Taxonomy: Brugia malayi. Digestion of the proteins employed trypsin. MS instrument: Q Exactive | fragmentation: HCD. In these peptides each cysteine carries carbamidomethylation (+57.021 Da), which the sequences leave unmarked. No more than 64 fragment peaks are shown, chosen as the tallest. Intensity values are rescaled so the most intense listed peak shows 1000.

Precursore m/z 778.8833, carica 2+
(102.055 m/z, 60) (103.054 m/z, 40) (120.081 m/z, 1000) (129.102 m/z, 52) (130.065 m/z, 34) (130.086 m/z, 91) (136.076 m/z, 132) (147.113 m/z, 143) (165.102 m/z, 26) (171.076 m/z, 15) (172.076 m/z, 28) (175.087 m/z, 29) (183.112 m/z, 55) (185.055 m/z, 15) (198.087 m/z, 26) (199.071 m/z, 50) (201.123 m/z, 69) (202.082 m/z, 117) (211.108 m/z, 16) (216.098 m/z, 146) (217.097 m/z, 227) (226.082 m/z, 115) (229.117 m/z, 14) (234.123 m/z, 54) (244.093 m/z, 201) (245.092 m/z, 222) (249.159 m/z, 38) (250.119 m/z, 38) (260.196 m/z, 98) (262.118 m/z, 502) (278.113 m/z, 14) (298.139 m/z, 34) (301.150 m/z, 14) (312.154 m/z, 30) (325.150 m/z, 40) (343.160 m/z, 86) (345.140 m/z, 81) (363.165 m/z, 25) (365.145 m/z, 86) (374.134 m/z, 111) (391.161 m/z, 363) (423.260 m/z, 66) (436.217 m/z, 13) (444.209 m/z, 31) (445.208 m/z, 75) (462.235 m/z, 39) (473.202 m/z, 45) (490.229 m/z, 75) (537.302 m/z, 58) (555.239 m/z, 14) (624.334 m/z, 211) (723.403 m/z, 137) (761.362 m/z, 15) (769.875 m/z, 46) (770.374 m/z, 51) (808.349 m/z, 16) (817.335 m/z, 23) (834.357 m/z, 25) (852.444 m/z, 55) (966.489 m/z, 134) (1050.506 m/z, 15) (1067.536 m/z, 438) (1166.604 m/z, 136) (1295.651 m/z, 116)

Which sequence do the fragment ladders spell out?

The 2+ precursor at m/z 778.8833 corresponds to a neutral mass of 1555.752 Da.

y ladder, starting at 19.018 for water plus a proton, read from the C-terminus:
y1 147.113: +128.095 = K
y2 260.196: +113.083 = L/I
y3 423.260: +163.064 = Y
y4 537.302: +114.042 = N
y5 624.334: +87.032 = S
y6 723.403: +99.069 = V
y7 852.444: +129.041 = E
y8 966.489: +114.045 = N
y9 1067.536: +101.047 = T
y10 1166.604: +99.068 = V
y11 1295.651: +129.047 = E
Going from the last y ion to the whole peptide (MH+): 261.11 = maybe F + N; order not shown

b series read N-terminus first; origin at a proton (1.007):
b2 262.118: +261.111 = maybe F + N; order not shown
b3 391.161: +129.043 = E
b4 490.229: +99.068 = V
b ion 834.357: +344.128 = a gap that this step does not resolve

Partial sequence: [261.111 Da]EVTNEVSNYLK. Any L could be I.

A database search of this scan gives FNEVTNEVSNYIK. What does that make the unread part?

261.111 Da is FN, whose residues add up to 261.111.
The peptide's calculated mass is 1555.752 Da.

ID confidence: 0.99
Annotated peaks: y1 = 147.11; y2 = 260.20; y3 = 423.26; y4 = 537.30; y5 = 624.33; y6 = 723.40; y7 = 852.44; y8 = 966.49; y9 = 1067.54; y10 = 1166.60; y11 = 1295.65; b2 = 262.12; b3 = 391.16; b4 = 490.23; b7 = 834.36; y1-H2O = 129.10; y1-NH3 = 130.09; y9-NH3 = 1050.51; b2-NH3 = 245.09; b3-NH3 = 374.13; b4-NH3 = 473.20; b7-NH3 = 817.34; a2 = 234.12; a3 = 363.17; a4 = 462.24; prec-H2O^2+ = 769.88; prec-NH3^2+ = 770.37; VT-H2O internal = 183.11; TN-H2O internal = 198.09; VT internal = 201.12; SN internal = 202.08; EV-H2O internal = 211.11; TN internal = 216.10; NE-H2O internal = 226.08; EV internal = 229.12; NE internal = 244.09; NY-CO internal = 250.12; NY internal = 278.11; VSN internal = 301.15; NEV-H2O internal = 325.15; NEV internal = 343.16; TNE internal = 345.14; SNY internal = 365.15; NEVT internal = 444.21; imm E = 102.06; imm F = 120.08; imm Y = 136.08